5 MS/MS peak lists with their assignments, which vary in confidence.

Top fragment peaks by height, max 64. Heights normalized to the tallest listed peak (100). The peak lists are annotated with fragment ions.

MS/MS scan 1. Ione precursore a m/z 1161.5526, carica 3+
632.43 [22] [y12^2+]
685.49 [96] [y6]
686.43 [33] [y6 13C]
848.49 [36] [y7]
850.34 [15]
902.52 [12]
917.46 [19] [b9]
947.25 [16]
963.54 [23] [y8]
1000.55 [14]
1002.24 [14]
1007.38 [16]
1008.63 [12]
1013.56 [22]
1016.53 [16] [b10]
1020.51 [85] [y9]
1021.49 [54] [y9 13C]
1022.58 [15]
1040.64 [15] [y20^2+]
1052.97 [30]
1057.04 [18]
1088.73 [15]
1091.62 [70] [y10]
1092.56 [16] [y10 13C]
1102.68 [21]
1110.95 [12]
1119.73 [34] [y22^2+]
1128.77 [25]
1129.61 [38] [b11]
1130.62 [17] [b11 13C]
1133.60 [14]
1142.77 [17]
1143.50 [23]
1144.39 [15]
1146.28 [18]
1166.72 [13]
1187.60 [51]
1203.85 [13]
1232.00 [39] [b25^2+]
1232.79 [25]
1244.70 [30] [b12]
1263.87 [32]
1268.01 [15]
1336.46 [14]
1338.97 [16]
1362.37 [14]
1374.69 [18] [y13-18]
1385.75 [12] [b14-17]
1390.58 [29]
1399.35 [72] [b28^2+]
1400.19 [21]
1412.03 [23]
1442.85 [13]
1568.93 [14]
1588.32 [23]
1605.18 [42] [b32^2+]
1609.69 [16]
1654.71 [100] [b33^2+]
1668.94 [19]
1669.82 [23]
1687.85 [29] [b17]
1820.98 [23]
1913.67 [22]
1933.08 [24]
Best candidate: AEVFDVANAVLDGTDAVMLSAETAAGDYPENAVR selected as M+1
Probability correct: 90%

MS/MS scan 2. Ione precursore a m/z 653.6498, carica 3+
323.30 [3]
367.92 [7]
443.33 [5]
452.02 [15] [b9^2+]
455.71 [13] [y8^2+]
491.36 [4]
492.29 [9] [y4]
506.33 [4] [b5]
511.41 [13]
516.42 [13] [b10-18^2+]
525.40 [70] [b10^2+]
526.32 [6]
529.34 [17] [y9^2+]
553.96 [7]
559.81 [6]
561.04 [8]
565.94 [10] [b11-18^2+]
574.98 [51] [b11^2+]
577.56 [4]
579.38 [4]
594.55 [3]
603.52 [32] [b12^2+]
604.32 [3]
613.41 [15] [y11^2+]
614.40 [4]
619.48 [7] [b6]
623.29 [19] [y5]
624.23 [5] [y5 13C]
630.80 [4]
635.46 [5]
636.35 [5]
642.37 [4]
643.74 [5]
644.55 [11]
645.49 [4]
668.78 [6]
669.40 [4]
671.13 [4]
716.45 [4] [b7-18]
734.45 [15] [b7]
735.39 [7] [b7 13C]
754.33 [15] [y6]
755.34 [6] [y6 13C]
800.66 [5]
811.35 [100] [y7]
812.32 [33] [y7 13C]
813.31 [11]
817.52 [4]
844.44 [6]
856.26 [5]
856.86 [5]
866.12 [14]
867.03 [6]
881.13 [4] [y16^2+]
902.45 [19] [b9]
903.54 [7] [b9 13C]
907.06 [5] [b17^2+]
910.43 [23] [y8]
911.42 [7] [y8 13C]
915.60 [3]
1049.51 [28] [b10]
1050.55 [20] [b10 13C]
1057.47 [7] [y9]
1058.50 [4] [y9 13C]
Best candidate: PTIGHLDPAFVGMMDETK
Probability correct: 99%

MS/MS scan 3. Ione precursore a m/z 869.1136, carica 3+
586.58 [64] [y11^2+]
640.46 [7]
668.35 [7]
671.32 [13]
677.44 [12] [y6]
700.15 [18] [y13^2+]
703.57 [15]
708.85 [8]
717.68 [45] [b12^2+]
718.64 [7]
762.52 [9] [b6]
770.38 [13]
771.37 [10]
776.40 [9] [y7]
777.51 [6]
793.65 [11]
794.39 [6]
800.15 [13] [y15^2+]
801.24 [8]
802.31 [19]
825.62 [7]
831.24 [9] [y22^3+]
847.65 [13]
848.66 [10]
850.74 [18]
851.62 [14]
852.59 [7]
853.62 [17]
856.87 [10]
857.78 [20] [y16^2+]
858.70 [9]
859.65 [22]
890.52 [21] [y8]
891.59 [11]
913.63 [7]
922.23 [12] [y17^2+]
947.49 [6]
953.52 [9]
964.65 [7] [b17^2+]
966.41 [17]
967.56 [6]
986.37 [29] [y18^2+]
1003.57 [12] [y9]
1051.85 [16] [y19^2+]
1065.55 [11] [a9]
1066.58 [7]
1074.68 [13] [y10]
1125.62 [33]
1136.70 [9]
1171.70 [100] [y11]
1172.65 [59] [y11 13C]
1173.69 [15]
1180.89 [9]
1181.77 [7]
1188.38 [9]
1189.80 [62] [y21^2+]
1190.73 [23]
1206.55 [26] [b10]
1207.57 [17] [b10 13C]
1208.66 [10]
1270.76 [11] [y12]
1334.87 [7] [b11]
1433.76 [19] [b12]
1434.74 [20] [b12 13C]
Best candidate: LLEM[Oxidation]MQEDSLKVPAINVNDSITK selected as M+1
Probability correct: 80%
Lower-ranked matches: LLEMM[Oxidation]QEDSLKVPAINVNDSITK selected as M+1 (20%)

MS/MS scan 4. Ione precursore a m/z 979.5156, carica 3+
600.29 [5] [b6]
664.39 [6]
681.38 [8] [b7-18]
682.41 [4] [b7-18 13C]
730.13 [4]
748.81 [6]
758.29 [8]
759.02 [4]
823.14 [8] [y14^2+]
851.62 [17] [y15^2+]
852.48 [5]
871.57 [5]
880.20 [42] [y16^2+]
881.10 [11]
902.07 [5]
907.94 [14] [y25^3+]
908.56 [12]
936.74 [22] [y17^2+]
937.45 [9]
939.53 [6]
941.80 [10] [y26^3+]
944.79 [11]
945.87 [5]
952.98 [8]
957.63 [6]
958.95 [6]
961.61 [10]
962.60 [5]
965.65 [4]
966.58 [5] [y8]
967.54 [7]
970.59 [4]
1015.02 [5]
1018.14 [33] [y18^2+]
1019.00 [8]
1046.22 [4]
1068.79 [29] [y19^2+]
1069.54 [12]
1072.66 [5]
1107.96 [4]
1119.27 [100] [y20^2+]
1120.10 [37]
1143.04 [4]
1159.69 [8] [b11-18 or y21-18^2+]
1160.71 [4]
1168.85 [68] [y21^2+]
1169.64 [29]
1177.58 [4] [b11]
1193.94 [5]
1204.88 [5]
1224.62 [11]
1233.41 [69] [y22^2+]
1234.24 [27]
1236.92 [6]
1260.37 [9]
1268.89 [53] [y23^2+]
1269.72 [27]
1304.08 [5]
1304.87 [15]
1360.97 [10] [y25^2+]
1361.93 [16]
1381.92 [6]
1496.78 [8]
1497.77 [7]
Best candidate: LTNAAEVTTYIGGEGHNLQEHSVILIR selected as M+1
Probability correct: 99%

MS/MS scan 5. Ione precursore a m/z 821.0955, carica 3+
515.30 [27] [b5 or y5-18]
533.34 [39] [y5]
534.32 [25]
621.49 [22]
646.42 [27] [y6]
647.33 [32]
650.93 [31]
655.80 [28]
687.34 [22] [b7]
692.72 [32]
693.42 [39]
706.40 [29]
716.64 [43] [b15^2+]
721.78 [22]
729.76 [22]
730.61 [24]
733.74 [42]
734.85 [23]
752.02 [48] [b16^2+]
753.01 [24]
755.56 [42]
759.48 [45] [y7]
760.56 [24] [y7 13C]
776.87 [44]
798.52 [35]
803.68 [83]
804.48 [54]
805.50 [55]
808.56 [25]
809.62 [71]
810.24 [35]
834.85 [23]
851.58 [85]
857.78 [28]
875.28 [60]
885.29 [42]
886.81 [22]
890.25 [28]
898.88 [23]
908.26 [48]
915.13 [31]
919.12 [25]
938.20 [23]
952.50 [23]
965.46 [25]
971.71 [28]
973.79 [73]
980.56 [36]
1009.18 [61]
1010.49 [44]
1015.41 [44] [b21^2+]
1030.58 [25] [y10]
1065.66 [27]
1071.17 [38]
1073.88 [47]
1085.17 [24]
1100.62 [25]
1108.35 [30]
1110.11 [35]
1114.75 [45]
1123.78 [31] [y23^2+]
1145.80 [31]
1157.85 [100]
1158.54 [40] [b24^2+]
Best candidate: TNDIAGDGTTTATVLAQ[Deamidated]ALITEGVK
Probability correct: 65%
Lower-ranked matches: TN[Deamidated]DIAGDGTTTATVLAQALITEGVK (15%)

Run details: Species listed for the study: Bathymodiolus thermophilus and Bathymodiolus azoricus. Conditions of this sample: material: gill tissue. Cleavage enzyme: trypsin. Fragment m/z values are accurate only to about 0.5.